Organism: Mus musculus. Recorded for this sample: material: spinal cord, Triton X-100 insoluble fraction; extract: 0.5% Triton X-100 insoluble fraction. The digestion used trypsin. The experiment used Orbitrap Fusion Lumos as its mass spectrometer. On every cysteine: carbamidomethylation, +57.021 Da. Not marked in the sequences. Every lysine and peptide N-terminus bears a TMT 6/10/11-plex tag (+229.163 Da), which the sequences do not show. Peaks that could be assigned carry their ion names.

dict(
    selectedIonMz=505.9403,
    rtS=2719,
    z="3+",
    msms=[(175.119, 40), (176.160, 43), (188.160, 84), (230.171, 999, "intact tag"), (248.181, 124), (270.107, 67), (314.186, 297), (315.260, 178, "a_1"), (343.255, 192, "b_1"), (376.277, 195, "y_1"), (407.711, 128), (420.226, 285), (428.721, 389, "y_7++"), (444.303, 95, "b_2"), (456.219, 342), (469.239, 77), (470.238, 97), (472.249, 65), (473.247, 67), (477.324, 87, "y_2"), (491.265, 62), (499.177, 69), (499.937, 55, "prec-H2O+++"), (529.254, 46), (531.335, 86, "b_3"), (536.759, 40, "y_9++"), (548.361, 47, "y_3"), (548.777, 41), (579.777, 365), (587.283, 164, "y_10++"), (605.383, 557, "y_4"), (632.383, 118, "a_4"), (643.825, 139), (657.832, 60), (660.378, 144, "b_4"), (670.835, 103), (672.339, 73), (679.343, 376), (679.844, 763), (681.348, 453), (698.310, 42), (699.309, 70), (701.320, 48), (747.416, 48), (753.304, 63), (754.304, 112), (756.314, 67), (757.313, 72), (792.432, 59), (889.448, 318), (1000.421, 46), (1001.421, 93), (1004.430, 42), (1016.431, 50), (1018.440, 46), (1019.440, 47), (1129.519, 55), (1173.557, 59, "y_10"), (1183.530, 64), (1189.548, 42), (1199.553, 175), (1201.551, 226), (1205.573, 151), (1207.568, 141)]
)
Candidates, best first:
1) ITSEGGDGATK plus a sodium ion in place of a proton (+21.982 Da), site not determined (90%)
Protein: Neurofilament medium polypeptide (Nefm, P08553)
Taxon: Mus musculus
Measured neutral mass: 1514.799 Da